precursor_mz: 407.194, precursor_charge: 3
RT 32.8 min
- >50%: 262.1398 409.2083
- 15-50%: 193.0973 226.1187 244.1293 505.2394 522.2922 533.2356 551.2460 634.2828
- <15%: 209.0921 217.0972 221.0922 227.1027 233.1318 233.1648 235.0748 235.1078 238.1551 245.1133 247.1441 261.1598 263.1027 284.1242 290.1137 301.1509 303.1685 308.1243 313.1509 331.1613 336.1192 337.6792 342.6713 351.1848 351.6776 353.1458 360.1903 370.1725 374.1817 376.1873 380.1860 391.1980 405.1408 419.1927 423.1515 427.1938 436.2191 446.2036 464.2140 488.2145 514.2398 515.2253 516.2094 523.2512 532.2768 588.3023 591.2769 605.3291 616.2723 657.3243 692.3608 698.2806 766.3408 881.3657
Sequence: KDGYSM(+15.99)IFDK (confidence 0.99)
Chemical formula: C54H82N12O18S
Explained intensity: 71%
Backbone bonds with an ion: 7 of 9
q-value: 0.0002
Protein match: Outer membrane protein OmpH (ompH, Q8KFR8)
Location: 151-160
Measured neutral mass: 1218.560 Da
Order taken from the database: K1-D2, D9-K10
Fragment annotation: 193.0973 = internal GY-28, 221.0922 = internal GY, 226.1187 = b2-18, 227.1027 = b2-17, 233.1648 = internal IF-28, 235.0748 = internal SM(+15.99), 235.1078 = internal FD-28, 244.1293 = b2, 245.1133 = y2-17, 261.1598 = internal IF, 262.1398 = y2, 263.1027 = internal FD, 284.1242 = b3-17, 290.1137 = internal GYS-18, 301.1509 = b3, 308.1243 = internal GYS, 336.1192 = internal DGY, 370.1725 = y6-17^2+, 376.1873 = internal IFD, 391.1980 = y3-18, 409.2083 = y3, 423.1515 = internal DGYS, 436.2191 = a4, 446.2036 = b4-18, 464.2140 = b4, 522.2922 = y4, 523.2512 = a5, 533.2356 = b5-18, 551.2460 = b5, 605.3291 = y5-64, 634.2828 = b6-64, 692.3608 = y6-64, 698.2806 = b6

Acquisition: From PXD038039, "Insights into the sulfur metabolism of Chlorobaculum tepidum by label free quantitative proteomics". Sample species: Chlorobaculum tepidum TLS. Recorded for this sample: material: extracellular sulfur globules; time: 20 hours post incubation. Proteins were proteolysed with trypsin. Fragmentation technique: HCD.